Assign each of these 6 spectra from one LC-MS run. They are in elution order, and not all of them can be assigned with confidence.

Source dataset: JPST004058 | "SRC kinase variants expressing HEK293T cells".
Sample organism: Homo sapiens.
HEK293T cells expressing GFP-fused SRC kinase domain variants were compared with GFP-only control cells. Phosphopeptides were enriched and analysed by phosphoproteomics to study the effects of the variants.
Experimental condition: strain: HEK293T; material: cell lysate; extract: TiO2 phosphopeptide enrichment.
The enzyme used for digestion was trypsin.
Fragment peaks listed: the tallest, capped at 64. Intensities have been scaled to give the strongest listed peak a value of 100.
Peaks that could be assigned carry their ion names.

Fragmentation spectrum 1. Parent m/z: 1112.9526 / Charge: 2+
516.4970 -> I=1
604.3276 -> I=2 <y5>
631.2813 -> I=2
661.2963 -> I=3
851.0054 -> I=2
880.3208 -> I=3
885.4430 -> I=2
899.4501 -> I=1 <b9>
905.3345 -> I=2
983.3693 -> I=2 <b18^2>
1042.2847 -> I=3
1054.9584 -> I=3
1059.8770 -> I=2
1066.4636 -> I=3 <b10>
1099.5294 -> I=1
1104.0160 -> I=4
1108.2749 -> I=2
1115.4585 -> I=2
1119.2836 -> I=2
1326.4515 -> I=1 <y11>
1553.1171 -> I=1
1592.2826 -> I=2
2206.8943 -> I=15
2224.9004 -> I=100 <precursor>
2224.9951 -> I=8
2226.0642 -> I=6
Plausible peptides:
#1 EKPNSGGTKS[+79.9663]DS[+79.9663]ASDSQEIK - 0.25
#2 EKPNSGGTKS[+79.9663]DSAS[+79.9663]DSQEIK - 0.25
#3 EKPNSGGTKSDS[+79.9663]AS[+79.9663]DSQEIK - 0.05
Observed mass: 2223.891 Da

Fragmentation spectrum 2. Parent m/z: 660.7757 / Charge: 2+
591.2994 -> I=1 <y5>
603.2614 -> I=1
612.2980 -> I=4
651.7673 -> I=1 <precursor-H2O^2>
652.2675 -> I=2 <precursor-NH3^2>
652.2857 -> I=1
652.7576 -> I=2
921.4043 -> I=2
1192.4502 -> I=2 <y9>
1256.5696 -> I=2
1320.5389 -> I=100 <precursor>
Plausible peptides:
#1 KNY[+79.9663]EDEDSLK - 0.60
Observed mass: 1319.537 Da

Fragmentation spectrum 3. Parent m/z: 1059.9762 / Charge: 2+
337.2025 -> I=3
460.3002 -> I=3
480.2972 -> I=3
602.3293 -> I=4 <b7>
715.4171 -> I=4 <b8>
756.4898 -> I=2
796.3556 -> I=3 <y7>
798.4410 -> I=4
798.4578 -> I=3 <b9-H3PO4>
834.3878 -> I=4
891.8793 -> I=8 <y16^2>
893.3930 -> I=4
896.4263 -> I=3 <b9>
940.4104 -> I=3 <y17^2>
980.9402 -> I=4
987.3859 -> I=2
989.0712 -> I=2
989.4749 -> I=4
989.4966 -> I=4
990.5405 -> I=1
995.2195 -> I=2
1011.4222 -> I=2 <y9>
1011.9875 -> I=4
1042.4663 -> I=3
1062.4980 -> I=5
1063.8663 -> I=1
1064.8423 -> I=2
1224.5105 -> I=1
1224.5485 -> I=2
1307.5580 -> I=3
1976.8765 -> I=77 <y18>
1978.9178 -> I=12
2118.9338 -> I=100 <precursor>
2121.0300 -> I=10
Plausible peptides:
#1 AAPPPPALT[+79.9663]PDSQTVDSSC[+57.0215]K - 0.85
Chemical formula: C86H140N23O35PS; Calculated monoisotopic mass: 2117.9341 Da; Precursor error: +1.8 ppm; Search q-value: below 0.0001; From protein: Splicing factor, arginine/serine-rich 19 (SCAF1, Q9H7N4); Position in protein: 981-1000; Observed mass: 2117.938 Da; Order not fixed by the main ion series: P5-A7, P10-D11, S12-Q13, T14-K20

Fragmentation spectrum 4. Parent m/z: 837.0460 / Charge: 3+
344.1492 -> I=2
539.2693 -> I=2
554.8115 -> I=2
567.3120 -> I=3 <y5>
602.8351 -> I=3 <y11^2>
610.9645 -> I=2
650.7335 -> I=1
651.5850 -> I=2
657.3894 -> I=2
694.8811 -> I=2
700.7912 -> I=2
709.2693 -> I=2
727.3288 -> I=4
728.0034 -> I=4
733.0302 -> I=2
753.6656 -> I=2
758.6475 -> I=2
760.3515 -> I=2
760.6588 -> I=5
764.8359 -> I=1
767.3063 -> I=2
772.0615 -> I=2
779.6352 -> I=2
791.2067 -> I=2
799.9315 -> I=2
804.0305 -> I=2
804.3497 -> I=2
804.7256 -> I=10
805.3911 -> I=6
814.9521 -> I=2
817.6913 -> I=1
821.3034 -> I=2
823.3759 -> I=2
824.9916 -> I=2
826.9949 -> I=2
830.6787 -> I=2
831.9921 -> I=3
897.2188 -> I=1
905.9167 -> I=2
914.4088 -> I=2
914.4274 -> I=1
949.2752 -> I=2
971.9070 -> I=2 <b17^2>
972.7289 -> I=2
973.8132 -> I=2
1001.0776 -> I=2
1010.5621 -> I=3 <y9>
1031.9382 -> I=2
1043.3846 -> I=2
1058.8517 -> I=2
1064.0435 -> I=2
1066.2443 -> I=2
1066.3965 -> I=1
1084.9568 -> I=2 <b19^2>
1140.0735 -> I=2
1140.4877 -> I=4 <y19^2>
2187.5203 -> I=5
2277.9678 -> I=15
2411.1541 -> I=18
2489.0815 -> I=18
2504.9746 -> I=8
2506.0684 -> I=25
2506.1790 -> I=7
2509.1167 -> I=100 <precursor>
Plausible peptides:
#1 AASS[+79.9663]DQLRDNS[+79.9663]PPPAFKPEPPK - 0.40
#2 AAS[+79.9663]SDQLRDNS[+79.9663]PPPAFKPEPPK - 0.20
Observed mass: 2508.116 Da

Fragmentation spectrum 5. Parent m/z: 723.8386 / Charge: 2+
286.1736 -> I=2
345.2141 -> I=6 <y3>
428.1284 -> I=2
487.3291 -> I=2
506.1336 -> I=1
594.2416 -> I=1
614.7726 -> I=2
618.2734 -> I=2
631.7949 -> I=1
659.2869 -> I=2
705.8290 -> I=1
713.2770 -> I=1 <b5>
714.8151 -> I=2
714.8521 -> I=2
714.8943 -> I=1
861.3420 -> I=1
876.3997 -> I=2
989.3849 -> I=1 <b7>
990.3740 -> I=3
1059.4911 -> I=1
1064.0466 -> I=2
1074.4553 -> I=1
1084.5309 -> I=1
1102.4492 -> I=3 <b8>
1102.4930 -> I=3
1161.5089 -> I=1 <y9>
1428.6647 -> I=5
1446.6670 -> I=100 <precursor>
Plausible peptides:
#1 REPSY[+79.9663]FEIPTK - 0.85
Chemical formula: C63H96N15O22P; Calculated monoisotopic mass: 1445.6592 Da; Precursor error: +2.4 ppm; Observed mass: 1445.663 Da; Order not fixed by the main ion series: R1-E2, P3-Y5, F6-E7, P9-K11

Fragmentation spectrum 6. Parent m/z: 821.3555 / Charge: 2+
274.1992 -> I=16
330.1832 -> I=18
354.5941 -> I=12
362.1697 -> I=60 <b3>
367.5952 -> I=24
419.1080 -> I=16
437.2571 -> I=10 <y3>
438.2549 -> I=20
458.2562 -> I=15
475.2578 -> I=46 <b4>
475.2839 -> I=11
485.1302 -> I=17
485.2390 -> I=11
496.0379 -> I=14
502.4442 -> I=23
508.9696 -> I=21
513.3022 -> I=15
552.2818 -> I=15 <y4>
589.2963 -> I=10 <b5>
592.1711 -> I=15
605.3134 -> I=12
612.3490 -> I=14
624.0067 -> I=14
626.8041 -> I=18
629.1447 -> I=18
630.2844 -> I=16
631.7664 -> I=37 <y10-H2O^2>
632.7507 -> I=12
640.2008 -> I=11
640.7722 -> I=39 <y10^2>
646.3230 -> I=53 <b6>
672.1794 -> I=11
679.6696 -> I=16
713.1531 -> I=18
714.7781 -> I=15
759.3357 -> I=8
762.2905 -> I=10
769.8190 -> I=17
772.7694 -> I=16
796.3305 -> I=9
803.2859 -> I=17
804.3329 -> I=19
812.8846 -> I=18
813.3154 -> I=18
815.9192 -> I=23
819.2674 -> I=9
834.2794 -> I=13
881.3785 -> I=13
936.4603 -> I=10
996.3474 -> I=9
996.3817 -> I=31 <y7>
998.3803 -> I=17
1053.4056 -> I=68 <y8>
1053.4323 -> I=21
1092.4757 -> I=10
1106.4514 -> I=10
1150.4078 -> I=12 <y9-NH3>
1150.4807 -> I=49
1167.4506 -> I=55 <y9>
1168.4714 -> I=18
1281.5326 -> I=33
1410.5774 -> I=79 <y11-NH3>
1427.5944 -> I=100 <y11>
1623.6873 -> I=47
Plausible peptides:
#1 DVFLNGSY[+79.9663]NDYVR - 0.98
Chemical formula: C70H101N18O26P; Calculated monoisotopic mass: 1640.6872 Da; Precursor error: +5.6 ppm; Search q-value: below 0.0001; From protein: YTH domain-containing protein 1 (YTHDC1, Q96MU7); Position in protein: 582-594; Observed mass: 1640.696 Da; Order not fixed by the main ion series: D1-V2, S7-N9, Y11-R13